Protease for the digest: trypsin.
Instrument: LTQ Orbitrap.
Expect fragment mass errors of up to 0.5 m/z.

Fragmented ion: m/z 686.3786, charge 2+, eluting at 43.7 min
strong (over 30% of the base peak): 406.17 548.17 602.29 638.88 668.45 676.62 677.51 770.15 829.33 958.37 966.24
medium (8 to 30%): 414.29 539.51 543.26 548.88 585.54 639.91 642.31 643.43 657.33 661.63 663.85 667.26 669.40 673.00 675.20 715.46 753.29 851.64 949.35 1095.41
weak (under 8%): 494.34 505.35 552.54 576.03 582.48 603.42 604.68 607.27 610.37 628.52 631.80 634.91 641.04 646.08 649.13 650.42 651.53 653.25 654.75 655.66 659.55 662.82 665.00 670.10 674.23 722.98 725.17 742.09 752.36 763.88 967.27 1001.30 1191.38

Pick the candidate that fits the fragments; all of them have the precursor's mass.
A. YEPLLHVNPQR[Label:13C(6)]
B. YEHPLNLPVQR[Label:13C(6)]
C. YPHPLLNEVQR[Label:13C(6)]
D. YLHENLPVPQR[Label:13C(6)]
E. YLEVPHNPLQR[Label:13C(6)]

D (YLHENLPVPQR[Label:13C(6)]).

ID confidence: 0.99
Explained peaks:
| m/z | ion |
|---|---|
| 406.17 | y3 |
| 505.35 | y4 |
| 602.29 | y5 |
| 715.46 | y6 |
| 829.33 | y7 |
| 958.37 | y8 |
| 1095.41 | y9 |
| 548.17 | y9²⁺ |
| 604.68 | y10²⁺ |
| 414.29 | b3 |
| 543.26 | b4 |
| 657.33 | b5 |
| 770.15 | b6 |
| 966.24 | b8 |
| 752.36 | b6-H2O |
| 753.29 | b6-NH3 |
| 949.35 | b8-NH3 |
| 603.42 | y5 M+1 |
| 967.27 | b8 M+1 |